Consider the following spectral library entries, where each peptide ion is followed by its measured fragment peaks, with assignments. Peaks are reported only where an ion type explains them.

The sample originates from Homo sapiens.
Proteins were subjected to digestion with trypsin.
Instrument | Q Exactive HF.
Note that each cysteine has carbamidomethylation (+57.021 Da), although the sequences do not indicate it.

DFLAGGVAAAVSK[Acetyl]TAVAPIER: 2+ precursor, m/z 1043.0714
585.3356; I=999 y5
514.2976; I=945 y4
1425.8005; I=937 y14
1113.6226; I=818 y10
1283.7341; I=649 y12
1354.7648; I=567 y13
1212.6981; I=552 y11
856.4824; I=437 y8
263.1021; I=400 b2
1638.8993; I=313 y17
376.1863; I=298 b3
755.4447; I=292 y7
1026.5908; I=265 y9
684.4014; I=254 y6
175.1193; I=241 y1
561.2679; I=240 b6
235.1073; I=234 a2
802.4119; I=231 b9
731.3724; I=177 b8
497.2699; I=160 y4-NH3
660.3403; I=155 b7
1709.9485; I=139 y18
447.2223; I=123 b4
873.4460; I=116 b10
1524.8887; I=101 y15
1581.8958; I=97 y16
261.1580; I=91 internal FL
285.1562; I=79 internal AGGV
Posterior probability: 0.99

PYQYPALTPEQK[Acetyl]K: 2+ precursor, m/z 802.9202
389.1817; I=999 b3
1053.5922; I=679 y9
671.3727; I=565 y5
233.1282; I=483 a2
261.1231; I=371 b2
136.0758; I=241 Y immonium
772.4161; I=202 y6
1216.6494; I=172 y10
552.2426; I=144 b4
292.1290; I=142 internal YQ
317.2189; I=127 y2
525.2679; I=102 internal PEQK[Acetyl]
264.1357; I=75 internal YQ-CO
524.2464; I=74 a4
445.2804; I=72 y3
653.3500; I=69 y5-H2O
956.5362; I=66 y8
126.0917; I=63 K(ac)-NH3 immonium
885.4960; I=54 y7
383.2281; I=50 internal PALT
147.1121; I=47 y1
Posterior probability: 0.99

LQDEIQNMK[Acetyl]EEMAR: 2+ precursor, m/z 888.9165
1050.4664; I=999 y8
1178.5219; I=918 y9
1535.6744; I=771 y12
486.2194; I=737 b4
242.1496; I=603 b2
805.3921; I=531 y6
1161.5009; I=516 y9-NH3
357.1787; I=469 b3
358.1605; I=465 internal DEI
377.1963; I=344 y3
487.2310; I=317 internal IQNM
Posterior probability: 0.99